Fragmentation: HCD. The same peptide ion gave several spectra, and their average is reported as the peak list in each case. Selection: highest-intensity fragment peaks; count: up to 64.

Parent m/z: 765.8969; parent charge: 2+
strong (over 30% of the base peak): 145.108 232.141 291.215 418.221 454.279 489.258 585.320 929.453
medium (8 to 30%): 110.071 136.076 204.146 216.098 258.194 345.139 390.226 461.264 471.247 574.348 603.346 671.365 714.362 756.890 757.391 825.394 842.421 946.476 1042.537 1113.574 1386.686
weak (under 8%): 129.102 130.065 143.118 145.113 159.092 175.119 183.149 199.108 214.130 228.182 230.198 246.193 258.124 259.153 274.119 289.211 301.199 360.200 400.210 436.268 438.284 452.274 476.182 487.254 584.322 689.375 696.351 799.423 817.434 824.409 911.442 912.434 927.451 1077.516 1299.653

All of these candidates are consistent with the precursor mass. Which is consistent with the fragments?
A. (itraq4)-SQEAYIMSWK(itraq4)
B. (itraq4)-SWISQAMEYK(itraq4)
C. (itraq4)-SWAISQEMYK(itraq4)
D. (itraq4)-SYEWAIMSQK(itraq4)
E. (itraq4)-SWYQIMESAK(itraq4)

C

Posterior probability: 99%
Annotated peaks:
489.26	b3
291.22	y1
454.28	y2
929.45	y6
585.32	y3
145.11	whole tag
232.14	b1
418.22	b2
714.36	y4
1042.54	y7
136.08	imm. Y
461.26	a3
204.15	a1
1113.57	y8
471.25	b3-H2O
842.42	y5
671.37	b5-H2O
946.48	b7
345.14	internal SQE
825.39	y5-NH3
216.10	internal SQ
390.23	a2
757.39	precursor-NH3++
756.89	precursor-H2O++
1299.65	y9
696.35	y4-H2O
689.38	b5
400.21	b2-H2O
159.09	imm. W
911.44	y6-H2O
258.12	internal WA
476.18	internal SQEM
817.43	b6
824.41	y5-H2O
799.42	b6-H2O
1077.52	b8
912.43	y6-NH3
436.27	y2-H2O